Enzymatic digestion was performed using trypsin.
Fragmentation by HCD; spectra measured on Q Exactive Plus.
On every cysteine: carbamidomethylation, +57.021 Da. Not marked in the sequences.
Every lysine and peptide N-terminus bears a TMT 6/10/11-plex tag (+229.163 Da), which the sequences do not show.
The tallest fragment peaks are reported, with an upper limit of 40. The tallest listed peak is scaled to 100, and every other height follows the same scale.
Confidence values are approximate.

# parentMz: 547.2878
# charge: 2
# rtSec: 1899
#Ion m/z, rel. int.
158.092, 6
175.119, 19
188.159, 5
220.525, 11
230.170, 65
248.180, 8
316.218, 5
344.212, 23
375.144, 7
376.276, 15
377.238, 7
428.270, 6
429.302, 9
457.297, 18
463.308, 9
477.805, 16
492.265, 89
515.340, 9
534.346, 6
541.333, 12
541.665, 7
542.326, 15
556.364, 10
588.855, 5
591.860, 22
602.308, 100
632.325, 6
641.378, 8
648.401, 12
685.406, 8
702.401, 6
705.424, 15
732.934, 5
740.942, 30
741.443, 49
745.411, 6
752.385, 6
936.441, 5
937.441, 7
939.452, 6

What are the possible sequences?
FDPLGCR [probable]

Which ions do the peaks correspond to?
158.092	y1-NH3+
175.119	y1+
230.170	tag ion
375.144	y3-NH3+
377.238	b1+
492.265	b2+
602.308	y5+
702.401	b4+